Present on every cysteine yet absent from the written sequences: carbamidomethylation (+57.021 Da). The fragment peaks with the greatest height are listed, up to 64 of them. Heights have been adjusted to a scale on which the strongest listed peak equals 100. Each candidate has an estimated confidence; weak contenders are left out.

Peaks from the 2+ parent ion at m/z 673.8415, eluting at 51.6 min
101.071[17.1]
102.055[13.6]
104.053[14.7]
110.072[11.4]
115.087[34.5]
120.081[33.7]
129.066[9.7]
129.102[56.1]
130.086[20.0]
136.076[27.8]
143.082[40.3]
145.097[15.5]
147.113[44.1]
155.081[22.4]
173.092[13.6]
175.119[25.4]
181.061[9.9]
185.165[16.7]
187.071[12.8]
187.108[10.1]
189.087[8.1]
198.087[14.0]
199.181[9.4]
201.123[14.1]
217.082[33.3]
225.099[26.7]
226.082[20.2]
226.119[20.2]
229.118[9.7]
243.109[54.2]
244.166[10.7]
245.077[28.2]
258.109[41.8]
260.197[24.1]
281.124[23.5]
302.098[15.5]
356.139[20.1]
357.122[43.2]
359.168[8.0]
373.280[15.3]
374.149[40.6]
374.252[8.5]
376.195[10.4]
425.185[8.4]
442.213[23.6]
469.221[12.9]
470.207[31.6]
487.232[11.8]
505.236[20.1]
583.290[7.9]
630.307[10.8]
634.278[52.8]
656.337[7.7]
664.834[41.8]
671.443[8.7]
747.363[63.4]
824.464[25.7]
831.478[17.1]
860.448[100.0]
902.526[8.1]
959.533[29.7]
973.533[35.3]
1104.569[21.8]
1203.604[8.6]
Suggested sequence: QNMILIEENSR (prob. 99%)
Mods: none | Elemental formula: C55H95N17O20S | Theoretical neutral mass: 1345.6660 Da | Matched intensity: 46% | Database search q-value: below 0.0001 | Species: Ectocarpus siliculosus | Measured neutral mass: 1345.668 Da
Assigned peaks:
ion	m/z
a1	101.071
imm(E)	102.055
imm(M)	104.053
y1	175.119
b2-H2O	225.099
b2-NH3	226.082
b2	243.109
b3-H2O	356.139
b3-NH3	357.122
y3-NH3	359.168
b3	374.149
y3	376.195
b4-H2O	469.221
b4-NH3	470.207
b4	487.232
y4	505.236
b5-NH3	583.290
y5	634.278
precursor-H2O++	664.834
y6	747.363
y7	860.448
y8	973.533
y9	1104.569

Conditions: Sample organism: Ectocarpus siliculosus. The sample: strain: Ec32; material: histones from isolated nuclei; extract: acid-extracted histones, SDS-PAGE gel band, protease digest. enzyme=trypsin. Instrument and fragmentation method: Q Exactive HF-X, HCD.